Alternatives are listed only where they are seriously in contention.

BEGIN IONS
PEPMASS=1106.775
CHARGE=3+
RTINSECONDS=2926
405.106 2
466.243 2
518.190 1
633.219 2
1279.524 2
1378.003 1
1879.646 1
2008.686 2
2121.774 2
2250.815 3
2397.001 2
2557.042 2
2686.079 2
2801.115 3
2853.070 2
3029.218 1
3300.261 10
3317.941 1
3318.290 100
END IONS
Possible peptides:
#1 C[Carbamidomethyl]EDIDEC[Carbamidomethyl]ETSTHNC[Carbamidomethyl]GAELEC[Carbamidomethyl]QNTVGSFR (prob. 90%)
Formula: C129H200N40O55S4; Cleavages seen: 11 of 27; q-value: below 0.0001; Order not fixed by the main ion series: C1-E2, E8-A16, C20-V24, G25-R28
What each peak is: b3 405.106 | y4 466.243 | b4 518.190 | b5 633.219 | b16 1879.646 | b17 2008.686 | b18 2121.774 | b19 2250.815 | y21 2397.001 | y22 2557.042 | y23 2686.079 | y24 2801.115 | b24 2853.070 | y26 3029.218 | p 3318.290

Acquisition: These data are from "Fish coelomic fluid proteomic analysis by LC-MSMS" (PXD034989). For digestion, trypsin was used. MS instrument: timsTOF Pro.